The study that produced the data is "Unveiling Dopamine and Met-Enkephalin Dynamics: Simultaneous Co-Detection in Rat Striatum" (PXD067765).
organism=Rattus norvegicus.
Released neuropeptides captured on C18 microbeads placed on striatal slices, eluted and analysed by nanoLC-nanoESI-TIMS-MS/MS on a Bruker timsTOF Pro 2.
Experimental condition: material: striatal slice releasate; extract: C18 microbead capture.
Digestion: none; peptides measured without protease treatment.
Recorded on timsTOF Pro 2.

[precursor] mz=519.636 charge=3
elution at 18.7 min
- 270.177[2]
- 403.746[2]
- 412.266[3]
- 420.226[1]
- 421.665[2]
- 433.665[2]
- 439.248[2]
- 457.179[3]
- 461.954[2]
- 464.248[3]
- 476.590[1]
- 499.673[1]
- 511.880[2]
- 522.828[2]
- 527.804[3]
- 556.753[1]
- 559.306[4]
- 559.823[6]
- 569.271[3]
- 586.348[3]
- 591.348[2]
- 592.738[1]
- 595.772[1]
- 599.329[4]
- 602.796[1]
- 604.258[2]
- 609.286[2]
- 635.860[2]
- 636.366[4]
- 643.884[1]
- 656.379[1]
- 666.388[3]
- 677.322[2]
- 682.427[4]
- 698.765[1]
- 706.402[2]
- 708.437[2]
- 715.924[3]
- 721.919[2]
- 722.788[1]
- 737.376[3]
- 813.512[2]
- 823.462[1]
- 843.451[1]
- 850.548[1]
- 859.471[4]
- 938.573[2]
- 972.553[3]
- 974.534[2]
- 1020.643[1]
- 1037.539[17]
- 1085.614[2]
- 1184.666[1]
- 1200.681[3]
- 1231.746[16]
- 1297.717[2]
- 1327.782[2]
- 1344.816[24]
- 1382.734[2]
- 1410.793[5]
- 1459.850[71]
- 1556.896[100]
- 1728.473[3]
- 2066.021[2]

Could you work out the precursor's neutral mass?
1555.886 Da, calculated as (m/z − 1.00728) × 3.

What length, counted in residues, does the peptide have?
13 amino acid residues.

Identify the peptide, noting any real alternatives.
  PDILLRAKQDFLK (95%)

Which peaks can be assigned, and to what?
439.25 b4 | 559.82 y9++ | 708.44 b6 | 721.92 y12-NH3++ | 1231.75 y10 | 1297.72 b11 | 1327.78 y11-NH3 | 1344.82 y11 | 1410.79 b12 | 1459.85 y12 | 1556.90 precursor

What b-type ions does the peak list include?
b4, b6, b11 and b12.

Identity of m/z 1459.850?
m/z 1459.850 = y12; the last 12 residues (DILLRAKQDFLK), charge 1+.

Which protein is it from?
AMP deaminase 2 (Ampd2, Q02356), residues 120 to 132.